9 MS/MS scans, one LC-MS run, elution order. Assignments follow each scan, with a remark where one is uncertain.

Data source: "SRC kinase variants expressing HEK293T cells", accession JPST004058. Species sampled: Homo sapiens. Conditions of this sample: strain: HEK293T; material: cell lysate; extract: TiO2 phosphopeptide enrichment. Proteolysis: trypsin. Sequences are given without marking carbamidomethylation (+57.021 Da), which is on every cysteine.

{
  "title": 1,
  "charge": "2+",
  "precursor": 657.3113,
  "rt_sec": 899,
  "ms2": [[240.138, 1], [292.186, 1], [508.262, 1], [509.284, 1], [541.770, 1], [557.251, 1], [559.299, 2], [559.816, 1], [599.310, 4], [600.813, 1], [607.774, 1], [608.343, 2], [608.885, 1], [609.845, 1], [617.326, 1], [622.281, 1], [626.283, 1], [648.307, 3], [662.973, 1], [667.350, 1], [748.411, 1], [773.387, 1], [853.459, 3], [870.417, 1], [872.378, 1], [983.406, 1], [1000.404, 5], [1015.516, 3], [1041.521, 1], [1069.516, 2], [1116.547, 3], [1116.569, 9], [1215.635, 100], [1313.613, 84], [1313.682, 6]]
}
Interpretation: VTLEARNS[Phospho]SEK
Est. probability: 0.65
Lower-ranked matches: VTLEARNSS[Phospho]EK (confidence 0.25)
Taxon: Homo sapiens
Peak assignments for the first candidate: 508.262 is y9-H3PO4++, 557.251 is y9++, 607.774 is y10++, 648.307 is parent-H2O++, 773.387 is y7-H3PO4, 853.459 is b8-H3PO4, 1000.404 is y8, 1015.516 is y9-H3PO4, 1069.516 is b10-H3PO4, 1116.569 is y10-H3PO4, 1313.613 is parent

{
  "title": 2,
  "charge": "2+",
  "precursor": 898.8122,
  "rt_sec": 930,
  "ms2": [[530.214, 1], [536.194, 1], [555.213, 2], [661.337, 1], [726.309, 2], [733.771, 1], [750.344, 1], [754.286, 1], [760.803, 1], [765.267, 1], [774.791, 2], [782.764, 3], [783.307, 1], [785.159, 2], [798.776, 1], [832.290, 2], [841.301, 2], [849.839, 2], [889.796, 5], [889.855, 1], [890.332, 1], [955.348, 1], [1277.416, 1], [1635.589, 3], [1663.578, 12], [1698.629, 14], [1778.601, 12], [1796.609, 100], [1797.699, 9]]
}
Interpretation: DSSQHTKS[Phospho]S[Phospho]GEMEVD
Est. probability: 0.30
Lower-ranked matches: DSSQHT[Phospho]KS[Phospho]SGEMEVD (confidence 0.20); DSSQHT[Phospho]KSS[Phospho]GEMEVD (confidence 0.20)
Peak assignments for the first candidate: 555.213 is b5, 733.771 is b13-H3PO4++, 782.764 is b13++, 783.307 is b14-H3PO4++, 832.290 is b14++, 841.301 is y14++, 889.796 is parent-H2O++, 1635.589 is a14, 1663.578 is b14, 1796.609 is parent

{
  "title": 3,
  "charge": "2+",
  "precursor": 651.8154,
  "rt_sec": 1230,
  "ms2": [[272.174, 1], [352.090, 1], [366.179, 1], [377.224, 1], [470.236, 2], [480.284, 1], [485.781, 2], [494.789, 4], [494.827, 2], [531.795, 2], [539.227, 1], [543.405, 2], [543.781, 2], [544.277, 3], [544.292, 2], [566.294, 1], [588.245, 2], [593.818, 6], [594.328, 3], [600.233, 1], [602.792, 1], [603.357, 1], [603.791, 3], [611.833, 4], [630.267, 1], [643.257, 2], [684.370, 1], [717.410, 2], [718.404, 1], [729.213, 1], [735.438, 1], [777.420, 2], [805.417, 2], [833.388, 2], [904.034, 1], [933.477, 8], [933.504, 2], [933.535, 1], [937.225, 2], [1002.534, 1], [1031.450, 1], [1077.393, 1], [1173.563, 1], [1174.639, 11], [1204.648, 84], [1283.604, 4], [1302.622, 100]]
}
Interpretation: SEPRPPISS[Phospho]PR
Est. probability: 0.75
Lower-ranked matches: SEPRPPIS[Phospho]SPR (confidence 0.15)
Taxon: Homo sapiens
Peak assignments for the first candidate: 272.174 is y2, 470.236 is b4, 494.789 is y9-H3PO4++, 543.781 is y9++, 777.420 is b7, 833.388 is y7, 933.477 is b9-H3PO4, 1031.450 is b9, 1302.622 is parent

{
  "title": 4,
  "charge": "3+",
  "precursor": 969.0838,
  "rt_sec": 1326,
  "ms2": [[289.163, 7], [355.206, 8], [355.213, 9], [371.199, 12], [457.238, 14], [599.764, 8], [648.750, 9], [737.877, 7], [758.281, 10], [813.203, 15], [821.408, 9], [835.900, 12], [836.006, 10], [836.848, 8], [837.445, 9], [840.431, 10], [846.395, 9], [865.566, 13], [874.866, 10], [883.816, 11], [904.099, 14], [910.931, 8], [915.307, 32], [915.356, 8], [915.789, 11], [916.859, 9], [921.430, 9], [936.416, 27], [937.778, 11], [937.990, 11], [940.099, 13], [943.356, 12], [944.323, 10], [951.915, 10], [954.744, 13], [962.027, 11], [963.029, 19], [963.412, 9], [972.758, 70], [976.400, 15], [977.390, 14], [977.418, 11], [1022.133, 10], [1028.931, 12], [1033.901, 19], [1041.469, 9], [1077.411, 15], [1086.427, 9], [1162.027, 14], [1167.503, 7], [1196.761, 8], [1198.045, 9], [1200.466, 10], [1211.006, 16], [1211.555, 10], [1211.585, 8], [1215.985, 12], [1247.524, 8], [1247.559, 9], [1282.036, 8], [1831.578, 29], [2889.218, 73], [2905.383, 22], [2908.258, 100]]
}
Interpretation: VNEAAPEKPQDDSGT[Phospho]AGGIS[Phospho]STSASVNR
Est. probability: 0.15
Lower-ranked matches: VNEAAPEKPQDDS[Phospho]GTAGGIS[Phospho]STSASVNR (confidence 0.15); VNEAAPEKPQDDSGTAGGIS[Phospho]S[Phospho]TSASVNR (confidence 0.15); VNEAAPEKPQDDS[Phospho]GT[Phospho]AGGISSTSASVNR (confidence 0.10)
Peak assignments for the first candidate: 289.163 is y2, 371.199 is y3-NH3, 821.408 is y8, 836.848 is b16-H2O++, 936.416 is parent-H3PO4+++, 1033.901 is y20++, 1086.427 is b21++, 1211.006 is y23++, 1215.985 is b24++, 1282.036 is y25++

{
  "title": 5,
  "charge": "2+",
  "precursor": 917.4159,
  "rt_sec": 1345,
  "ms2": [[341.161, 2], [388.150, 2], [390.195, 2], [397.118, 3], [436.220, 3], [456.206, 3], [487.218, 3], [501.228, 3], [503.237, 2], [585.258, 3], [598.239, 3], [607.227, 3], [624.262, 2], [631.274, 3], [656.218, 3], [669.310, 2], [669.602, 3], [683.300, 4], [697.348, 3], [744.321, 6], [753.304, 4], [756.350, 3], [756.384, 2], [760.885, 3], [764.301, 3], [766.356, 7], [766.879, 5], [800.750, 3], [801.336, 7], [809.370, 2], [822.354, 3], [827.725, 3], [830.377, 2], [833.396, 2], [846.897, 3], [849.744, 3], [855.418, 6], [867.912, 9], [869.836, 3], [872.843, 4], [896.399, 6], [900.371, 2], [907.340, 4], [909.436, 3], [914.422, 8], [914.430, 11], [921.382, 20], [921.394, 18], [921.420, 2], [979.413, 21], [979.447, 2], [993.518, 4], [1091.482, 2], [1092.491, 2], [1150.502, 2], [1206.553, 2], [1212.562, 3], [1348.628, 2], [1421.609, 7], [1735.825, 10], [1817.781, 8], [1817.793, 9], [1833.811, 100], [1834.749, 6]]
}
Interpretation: SSQPSPTAVPASDS[Phospho]PPTK
Est. probability: 0.65
Lower-ranked matches: SSQPSPTAVPAS[Phospho]DSPPTK (confidence 0.15); SSQPSPTAVPASDSPPT[Phospho]K (confidence 0.10)
Taxon: Homo sapiens
Peak assignments for the first candidate: 487.218 is b5, 756.350 is b8, 766.356 is y15++, 830.377 is y16++, 855.418 is b9, 979.413 is y9

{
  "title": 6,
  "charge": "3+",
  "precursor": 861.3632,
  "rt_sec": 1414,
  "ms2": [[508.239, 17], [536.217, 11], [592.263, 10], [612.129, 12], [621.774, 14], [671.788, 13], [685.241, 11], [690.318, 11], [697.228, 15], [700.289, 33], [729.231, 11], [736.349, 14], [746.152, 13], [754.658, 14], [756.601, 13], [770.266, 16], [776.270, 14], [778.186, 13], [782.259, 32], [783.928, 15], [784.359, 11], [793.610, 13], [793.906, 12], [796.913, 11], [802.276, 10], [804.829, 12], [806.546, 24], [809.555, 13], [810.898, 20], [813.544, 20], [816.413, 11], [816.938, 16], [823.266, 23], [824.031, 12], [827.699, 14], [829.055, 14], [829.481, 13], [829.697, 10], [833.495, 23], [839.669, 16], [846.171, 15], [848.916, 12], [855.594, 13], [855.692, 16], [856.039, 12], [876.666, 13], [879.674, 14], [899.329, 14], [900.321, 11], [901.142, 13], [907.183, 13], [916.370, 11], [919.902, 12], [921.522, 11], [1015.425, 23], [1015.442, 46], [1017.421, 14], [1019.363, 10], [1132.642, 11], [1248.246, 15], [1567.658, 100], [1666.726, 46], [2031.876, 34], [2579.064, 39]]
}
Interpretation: QENCGAQQVPAGPGTST[Phospho]PPSS[Phospho]PVR
Est. probability: 0.20
Lower-ranked matches: QENCGAQQVPAGPGTS[Phospho]T[Phospho]PPSSPVR (confidence 0.10); QENCGAQQVPAGPGTS[Phospho]TPPSS[Phospho]PVR (confidence 0.10); QENCGAQQVPAGPGTSTPPS[Phospho]S[Phospho]PVR (confidence 0.05)
Peak assignments for the first candidate: 671.788 is y12++, 700.289 is y13++, 848.916 is y17-H3PO4++, 855.692 is parent-NH3+++, 899.329 is b8-NH3, 916.370 is b8, 1015.425 is b9, 1567.658 is y15, 1666.726 is y16

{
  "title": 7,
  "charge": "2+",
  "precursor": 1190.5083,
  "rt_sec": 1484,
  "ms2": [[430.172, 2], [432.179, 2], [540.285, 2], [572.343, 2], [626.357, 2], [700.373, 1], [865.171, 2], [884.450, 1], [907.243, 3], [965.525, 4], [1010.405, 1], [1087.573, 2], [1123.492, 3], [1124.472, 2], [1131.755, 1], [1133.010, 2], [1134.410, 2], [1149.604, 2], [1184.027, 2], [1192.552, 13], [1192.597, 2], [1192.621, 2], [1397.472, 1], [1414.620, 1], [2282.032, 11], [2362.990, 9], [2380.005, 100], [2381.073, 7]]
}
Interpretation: EHYPVSS[Phospho]PSS[Phospho]PSPPAQPGGVSR
Est. probability: 0.20
Lower-ranked matches: EHYPVS[Phospho]SPSS[Phospho]PSPPAQPGGVSR (confidence 0.10); EHYPVSSPS[Phospho]S[Phospho]PSPPAQPGGVSR (confidence 0.05); EHYPVS[Phospho]S[Phospho]PSSPSPPAQPGGVSR (confidence 0.05)
Peak assignments for the first candidate: 430.172 is b3, 700.373 is y7, 965.525 is y10, 1010.405 is b19++, 1149.604 is y12, 1397.472 is b12-H2O, 2380.005 is parent

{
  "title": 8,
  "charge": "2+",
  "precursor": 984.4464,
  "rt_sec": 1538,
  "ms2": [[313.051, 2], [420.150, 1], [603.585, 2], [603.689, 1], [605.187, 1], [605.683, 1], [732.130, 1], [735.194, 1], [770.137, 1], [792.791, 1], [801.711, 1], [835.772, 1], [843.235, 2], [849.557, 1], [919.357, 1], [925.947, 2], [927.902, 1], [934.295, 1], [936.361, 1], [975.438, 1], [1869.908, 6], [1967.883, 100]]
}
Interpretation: SSSQSGSGPSS[Phospho]PDSVLRPR
Est. probability: 0.20
Lower-ranked matches: SSSQSGSGPSSPDS[Phospho]VLRPR (confidence 0.05); S[Phospho]SSQSGSGPSSPDSVLRPR (confidence 0.05); SSS[Phospho]QSGSGPSSPDSVLRPR (confidence 0.05)
Peak assignments for the first candidate: 975.438 is parent-H2O++, 1967.883 is parent

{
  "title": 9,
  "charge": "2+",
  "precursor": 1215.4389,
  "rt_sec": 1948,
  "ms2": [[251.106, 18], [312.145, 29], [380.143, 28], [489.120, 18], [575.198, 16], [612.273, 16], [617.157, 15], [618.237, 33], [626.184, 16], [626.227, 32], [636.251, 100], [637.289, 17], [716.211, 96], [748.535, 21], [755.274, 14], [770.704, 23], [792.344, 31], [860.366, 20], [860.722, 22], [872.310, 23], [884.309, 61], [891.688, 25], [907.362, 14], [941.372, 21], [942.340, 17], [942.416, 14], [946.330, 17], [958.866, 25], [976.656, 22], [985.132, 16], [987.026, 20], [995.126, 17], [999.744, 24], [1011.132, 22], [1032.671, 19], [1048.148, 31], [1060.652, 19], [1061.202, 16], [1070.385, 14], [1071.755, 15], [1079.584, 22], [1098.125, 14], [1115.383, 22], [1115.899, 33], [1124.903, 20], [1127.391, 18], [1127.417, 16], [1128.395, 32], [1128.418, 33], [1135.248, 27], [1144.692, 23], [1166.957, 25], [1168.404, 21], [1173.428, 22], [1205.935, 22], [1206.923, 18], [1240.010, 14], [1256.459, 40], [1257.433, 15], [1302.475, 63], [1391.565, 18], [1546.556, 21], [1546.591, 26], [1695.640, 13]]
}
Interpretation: DQPRDY[Phospho]SGENPS[Phospho]KCEDCGR
Est. probability: 0.55
Lower-ranked matches: DY[Phospho]EEVGVDSVEGEGEEEGEEY via the M+1 peak (confidence 0.20)
Peak assignments for the first candidate: 612.273 is b5, 618.237 is y5-H2O, 636.251 is y5, 907.362 is y7-NH3, 942.340 is b7, 1128.395 is b9, 1206.923 is parent-NH3++, 1302.475 is y10